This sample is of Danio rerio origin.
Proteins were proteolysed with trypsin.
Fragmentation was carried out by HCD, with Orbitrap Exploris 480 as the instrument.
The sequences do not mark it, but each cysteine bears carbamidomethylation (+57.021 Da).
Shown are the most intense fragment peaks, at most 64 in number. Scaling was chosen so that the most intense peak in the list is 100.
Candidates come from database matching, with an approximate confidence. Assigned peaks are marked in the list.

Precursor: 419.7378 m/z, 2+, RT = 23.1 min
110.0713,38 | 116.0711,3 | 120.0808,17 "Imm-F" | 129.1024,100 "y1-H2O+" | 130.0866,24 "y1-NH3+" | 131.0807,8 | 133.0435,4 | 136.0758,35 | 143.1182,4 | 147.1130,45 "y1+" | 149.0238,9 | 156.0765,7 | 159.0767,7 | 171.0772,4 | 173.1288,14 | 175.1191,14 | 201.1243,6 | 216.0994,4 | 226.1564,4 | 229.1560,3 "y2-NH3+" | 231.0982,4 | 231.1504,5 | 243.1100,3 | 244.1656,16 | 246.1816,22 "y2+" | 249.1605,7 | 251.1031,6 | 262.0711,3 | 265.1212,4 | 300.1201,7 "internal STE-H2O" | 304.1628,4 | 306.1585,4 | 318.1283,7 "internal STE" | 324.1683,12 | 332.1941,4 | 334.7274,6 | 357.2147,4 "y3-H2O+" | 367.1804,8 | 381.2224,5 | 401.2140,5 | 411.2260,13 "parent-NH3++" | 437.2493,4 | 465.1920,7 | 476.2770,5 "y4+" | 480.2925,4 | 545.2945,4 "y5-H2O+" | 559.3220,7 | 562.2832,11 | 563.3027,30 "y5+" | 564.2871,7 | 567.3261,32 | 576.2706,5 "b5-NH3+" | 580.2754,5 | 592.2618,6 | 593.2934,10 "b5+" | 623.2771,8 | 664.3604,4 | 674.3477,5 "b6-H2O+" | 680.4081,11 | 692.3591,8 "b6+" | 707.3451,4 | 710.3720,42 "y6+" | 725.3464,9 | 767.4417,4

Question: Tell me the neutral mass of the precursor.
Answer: 837.461 Da, where the mass equals 2 times (m/z − 1.00728).

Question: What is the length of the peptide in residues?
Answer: 7 residues in total.

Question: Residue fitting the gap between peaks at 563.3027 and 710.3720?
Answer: The separation is 147.0693, consistent with phenylalanine (F) at residue mass 147.0684.

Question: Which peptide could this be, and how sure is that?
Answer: KFSTEVK
Assignment confidence: almost certain

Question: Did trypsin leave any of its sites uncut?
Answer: It contains 1, located after K1.